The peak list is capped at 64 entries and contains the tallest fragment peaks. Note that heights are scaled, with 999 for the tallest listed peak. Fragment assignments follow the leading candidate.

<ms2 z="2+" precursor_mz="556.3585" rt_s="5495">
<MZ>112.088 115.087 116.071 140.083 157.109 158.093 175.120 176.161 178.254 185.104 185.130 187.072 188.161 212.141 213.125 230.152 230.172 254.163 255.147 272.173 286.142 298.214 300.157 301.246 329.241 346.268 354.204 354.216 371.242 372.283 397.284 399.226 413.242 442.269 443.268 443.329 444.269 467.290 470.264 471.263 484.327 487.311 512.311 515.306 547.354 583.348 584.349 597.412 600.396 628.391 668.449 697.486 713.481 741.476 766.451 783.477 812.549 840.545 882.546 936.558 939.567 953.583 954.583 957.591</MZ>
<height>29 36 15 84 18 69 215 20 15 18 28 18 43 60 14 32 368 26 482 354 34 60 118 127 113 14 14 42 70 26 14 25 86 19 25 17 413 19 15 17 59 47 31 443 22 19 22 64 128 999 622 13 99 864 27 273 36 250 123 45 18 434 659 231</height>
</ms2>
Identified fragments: 112.088 is immonium R-NH3; 157.109 is y_1-H2O; 158.093 is y_1-NH3; 175.120 is y_1; 185.130 is internal-AL; 187.072 is internal-DA; 230.172 is intact tag; 254.163 is y_2-H2O; 255.147 is y_2-NH3; 272.173 is y_2; 298.214 is internal-ALL; 300.157 is internal-DAL; 301.246 is a_1; 329.241 is b_1; 354.216 is y_3-NH3; 371.242 is y_3; 397.284 is internal-ALLV; 413.242 is internal-DALL; 444.269 is b_2; 484.327 is y_4; 487.311 is a_3; 515.306 is b_3; 547.354 is prec-H2O++; 597.412 is y_5; 600.396 is a_4; 628.391 is b_4; 668.449 is y_6; 713.481 is a_5; 741.476 is b_5; 766.451 is y_7-NH3; 783.477 is y_7; 812.549 is a_6; 840.545 is b_6
Interpretation: [+229.1629]-VDALLVPR 99%
Modified residues: a TMT 6/10/11-plex tag on the N-terminus
Elemental formula: C48[13C]4H91N12[15N]O13
Mass error: +5.4 ppm
Intensity explained: 75%
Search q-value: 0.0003
Precursor neutral mass: 1110.702 Da
Residues whose order the peaks leave open: none

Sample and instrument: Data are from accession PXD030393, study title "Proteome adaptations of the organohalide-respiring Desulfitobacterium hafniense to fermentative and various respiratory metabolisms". The sample material stems from Desulfitobacterium hafniense DCB-2. Experimental condition: strain: DCB-2; material: cells; extract: OFF-Gel peptide fraction; fraction: 03. Digest: trypsin. MS instrument: Orbitrap Fusion Lumos | fragmentation: HCD.